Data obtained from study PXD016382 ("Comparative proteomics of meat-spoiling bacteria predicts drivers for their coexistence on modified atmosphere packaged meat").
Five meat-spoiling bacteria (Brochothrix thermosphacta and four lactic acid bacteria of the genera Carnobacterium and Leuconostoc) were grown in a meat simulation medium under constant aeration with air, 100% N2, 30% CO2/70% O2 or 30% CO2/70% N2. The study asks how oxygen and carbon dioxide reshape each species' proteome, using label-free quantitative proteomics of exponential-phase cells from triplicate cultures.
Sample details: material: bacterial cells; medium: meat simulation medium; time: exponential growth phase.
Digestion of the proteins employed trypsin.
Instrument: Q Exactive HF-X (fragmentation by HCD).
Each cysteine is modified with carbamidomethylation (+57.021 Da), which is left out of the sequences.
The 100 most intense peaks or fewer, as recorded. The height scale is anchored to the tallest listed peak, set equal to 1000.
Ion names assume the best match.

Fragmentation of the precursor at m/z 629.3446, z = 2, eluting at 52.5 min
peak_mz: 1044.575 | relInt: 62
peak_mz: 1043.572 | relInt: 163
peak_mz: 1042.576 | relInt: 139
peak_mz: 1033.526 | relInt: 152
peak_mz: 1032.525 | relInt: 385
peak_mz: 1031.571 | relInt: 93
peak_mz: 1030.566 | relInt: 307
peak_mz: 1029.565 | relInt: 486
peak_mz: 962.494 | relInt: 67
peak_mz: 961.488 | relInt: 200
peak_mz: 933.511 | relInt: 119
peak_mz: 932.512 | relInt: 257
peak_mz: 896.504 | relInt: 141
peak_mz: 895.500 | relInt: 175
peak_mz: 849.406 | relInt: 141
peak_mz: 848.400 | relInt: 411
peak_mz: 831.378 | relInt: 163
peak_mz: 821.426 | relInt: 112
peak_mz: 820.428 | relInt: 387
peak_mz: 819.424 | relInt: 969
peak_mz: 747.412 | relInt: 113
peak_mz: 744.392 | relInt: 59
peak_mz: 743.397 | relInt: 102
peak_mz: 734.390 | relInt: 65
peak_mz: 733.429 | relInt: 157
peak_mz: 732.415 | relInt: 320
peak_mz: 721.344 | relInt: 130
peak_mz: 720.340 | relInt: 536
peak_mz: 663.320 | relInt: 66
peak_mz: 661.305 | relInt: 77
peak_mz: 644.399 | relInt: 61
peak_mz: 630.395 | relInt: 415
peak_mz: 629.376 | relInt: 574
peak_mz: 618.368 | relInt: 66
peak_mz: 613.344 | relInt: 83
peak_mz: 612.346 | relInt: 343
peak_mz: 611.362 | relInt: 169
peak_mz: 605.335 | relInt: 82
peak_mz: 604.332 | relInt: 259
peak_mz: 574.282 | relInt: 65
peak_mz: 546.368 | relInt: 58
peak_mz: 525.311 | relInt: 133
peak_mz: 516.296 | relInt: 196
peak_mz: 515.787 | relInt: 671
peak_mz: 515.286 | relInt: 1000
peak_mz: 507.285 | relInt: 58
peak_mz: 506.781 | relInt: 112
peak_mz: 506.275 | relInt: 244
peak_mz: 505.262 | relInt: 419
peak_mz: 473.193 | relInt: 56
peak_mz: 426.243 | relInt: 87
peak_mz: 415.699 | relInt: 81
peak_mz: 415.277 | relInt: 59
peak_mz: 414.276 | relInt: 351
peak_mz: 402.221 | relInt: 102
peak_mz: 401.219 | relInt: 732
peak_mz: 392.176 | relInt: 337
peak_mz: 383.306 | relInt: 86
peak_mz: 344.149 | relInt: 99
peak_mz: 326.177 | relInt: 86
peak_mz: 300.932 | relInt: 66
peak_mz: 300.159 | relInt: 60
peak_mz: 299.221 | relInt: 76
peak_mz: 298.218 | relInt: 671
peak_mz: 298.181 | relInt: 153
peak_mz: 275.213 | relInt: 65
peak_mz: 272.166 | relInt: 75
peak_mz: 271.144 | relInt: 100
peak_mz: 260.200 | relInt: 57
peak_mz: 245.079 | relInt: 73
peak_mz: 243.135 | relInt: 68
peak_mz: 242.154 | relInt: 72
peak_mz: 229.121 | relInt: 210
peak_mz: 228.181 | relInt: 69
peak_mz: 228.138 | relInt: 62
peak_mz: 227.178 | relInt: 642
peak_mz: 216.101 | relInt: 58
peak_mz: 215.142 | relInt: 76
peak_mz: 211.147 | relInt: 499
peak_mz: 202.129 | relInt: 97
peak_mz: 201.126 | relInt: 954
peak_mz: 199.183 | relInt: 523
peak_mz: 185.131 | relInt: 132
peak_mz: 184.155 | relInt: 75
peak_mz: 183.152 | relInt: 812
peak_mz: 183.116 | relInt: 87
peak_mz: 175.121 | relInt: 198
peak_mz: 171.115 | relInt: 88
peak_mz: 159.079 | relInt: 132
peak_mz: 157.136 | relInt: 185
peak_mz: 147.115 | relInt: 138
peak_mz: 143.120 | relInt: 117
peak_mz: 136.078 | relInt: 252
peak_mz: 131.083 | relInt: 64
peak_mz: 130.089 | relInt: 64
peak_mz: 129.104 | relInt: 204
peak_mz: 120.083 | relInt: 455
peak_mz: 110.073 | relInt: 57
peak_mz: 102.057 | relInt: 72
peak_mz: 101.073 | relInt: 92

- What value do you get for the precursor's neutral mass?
  With 1.00728 as the proton mass, (m/z − 1.00728) × 2 = 1256.675 Da.

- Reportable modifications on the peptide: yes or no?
  No modifications to list.

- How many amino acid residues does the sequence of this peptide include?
  Length: 11 residues.

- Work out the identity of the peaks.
  175.121 [y1 +R], 392.176 [y3 +GC], 505.262 [y4 +I], 604.332 [y5 +V], 819.424 [y7 +SQ], 932.512 [y8 +L], 1029.565 [y9 +P], 515.286 [y9²⁺], 229.121 [b2 +DI], 326.177 [b3 +P], 201.126 [a2], 298.181 [a3], 426.243 [int(PLSQ)], 525.311 [int(PLSQV)], 101.073 [immonium Q], 202.129 [a2 13C], 515.787 [y9²⁺ 13C], 605.335 [y5 13C], 820.428 [y7 13C], 821.426 [y7 13C2], 933.511 [y8 13C], 1030.566 [y9 13C], 1031.571 [y9 13C2]

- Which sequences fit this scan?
  DIPLSQVIGCR (prob. 0.99)
Likely also present: LLAIQGFDPER, charge 2, m/z 629.85; its peaks: 227.178 [b2], 298.218 [b3], 401.219 [y3], 663.320 [y5], 720.340 [y6], 848.400 [y7], 961.488 [y8], 1032.525 [y9]